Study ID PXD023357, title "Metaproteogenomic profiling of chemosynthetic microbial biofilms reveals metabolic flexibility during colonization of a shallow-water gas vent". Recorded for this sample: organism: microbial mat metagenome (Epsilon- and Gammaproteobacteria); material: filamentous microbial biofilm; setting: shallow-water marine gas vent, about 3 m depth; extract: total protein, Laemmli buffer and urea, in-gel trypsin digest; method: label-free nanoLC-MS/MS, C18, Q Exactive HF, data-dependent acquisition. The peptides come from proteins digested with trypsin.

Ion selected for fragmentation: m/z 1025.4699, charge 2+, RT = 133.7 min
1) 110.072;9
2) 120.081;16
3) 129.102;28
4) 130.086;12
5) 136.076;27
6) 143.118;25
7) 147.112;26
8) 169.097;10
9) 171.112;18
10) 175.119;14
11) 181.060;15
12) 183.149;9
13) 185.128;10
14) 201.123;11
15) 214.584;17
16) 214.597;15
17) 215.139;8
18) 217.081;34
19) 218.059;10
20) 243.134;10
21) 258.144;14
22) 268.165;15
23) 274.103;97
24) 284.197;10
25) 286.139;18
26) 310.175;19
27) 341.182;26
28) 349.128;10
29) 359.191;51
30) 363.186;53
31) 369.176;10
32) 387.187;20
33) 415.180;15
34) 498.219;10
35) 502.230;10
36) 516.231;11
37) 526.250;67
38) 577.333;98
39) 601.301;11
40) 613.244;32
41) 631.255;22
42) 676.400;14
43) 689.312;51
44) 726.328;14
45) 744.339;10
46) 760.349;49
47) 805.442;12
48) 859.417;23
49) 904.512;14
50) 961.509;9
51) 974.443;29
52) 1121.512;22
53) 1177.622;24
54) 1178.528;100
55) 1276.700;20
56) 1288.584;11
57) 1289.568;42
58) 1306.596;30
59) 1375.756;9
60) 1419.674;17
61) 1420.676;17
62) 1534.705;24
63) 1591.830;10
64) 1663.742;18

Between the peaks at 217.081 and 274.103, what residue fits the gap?
Measured gap 57.022 versus residue mass 57.021: a match to glycine (G).

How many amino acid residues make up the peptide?
18 residues long.

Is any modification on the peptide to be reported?
No reportable modification.

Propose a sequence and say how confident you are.
- TDGIEDLQGFDVAYYSEK | 0.99

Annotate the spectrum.
y1	147.112
y3	363.186
y4	526.250
y5	689.312
y6	760.349
y7	859.417
y8	974.443
y9	1121.512
y10	1178.528
y11	1306.596
y12	1419.674
y13	1534.705
y14	1663.742
b2	217.081
b3	274.103
b4	387.187
b5	516.231
b6	631.255
b7	744.339
y1-H2O	129.102
y1-NH3	130.086
y2-H2O	258.144
y11-H2O	1288.584
y11-NH3	1289.568
b4-H2O	369.176
b5-H2O	498.219
b6-H2O	613.244
b7-H2O	726.328
a4	359.191
internal-GI-CO	143.118
internal-GI	171.112
internal-IE-CO	215.139
internal-IE	243.134
internal-DGI	286.139
internal-DGIE	415.180
F immonium	120.081
Y immonium	136.076
y12 isotope	1420.676
Probably co-isolated: GC[Carbamidomethyl]NQSEVVC[Carbamidomethyl]LVEVPAVYK/2 at m/z 1026.00, with b2 218.059, y2 310.175, y5 577.333, y6 676.400, y7 805.442, y8 904.512, y10 1177.622, y11 1276.700, y12 1375.756, y14 1591.830